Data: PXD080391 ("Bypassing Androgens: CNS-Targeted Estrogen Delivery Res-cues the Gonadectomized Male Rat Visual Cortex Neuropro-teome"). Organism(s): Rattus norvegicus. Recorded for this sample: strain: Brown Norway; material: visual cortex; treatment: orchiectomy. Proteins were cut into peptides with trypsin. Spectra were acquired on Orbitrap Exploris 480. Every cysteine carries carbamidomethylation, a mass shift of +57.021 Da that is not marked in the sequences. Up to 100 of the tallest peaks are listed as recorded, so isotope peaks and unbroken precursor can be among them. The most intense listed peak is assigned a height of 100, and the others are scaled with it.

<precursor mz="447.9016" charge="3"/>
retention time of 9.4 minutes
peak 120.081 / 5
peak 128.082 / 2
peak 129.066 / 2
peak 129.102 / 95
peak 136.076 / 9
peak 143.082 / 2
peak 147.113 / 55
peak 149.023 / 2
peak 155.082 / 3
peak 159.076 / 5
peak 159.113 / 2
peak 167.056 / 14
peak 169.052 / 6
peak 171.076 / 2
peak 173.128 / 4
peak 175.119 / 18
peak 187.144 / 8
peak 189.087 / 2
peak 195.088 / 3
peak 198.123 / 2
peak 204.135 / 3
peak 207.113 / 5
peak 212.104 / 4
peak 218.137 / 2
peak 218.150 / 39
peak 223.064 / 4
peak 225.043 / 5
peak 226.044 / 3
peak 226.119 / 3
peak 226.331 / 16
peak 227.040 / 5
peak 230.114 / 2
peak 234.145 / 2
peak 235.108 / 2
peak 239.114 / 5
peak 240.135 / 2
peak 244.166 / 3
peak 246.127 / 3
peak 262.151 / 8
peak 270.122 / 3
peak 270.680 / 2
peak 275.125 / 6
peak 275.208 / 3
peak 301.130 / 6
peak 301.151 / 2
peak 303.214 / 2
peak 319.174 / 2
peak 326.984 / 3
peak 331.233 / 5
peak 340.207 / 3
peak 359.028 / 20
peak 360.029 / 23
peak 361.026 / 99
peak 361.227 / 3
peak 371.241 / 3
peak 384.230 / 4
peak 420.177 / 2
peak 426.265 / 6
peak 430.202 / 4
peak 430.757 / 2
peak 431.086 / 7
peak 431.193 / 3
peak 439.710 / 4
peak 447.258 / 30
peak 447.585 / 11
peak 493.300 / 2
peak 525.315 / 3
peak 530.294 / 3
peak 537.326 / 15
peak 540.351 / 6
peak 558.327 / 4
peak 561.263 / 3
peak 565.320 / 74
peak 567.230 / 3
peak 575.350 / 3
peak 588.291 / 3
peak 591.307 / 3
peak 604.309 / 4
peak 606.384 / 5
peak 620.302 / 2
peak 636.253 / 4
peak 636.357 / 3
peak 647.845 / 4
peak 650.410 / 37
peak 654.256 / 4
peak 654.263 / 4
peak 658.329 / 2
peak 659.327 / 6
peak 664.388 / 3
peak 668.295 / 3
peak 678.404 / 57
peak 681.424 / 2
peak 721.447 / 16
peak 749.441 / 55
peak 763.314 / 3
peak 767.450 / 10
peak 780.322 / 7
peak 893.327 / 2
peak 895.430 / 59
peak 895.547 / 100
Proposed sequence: HHYESLQTAKK
Conf.: highly likely
Molecular formula: C59H92N18O18 | Calculated monoisotopic mass: 1340.6837 Da | Share of listed intensity explained: 17% | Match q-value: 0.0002 | Source protein: Myc box-dependent-interacting protein 1 (Bin1, O08839) | Residues whose order the peaks leave open: Y3-E4, Q7-A9
Assignments: 147.113 = y1, 275.208 = y2, 575.350 = y5, 275.125 = b2, 567.230 = b4, 654.263 = b5, 129.102 = y1-H2O, 558.327 = y5-NH3, 420.177 = b3-H2O, 636.253 = b5-H2O, 136.076 = immonium Y
Likely also present: TLRGHLAK, 2+, precursor 448.28. Ions: 218.150 = y2, 331.233 = y3, 371.241 = b3, 525.315 = y5, 565.320 = b5, 678.404 = b6, 749.441 = b7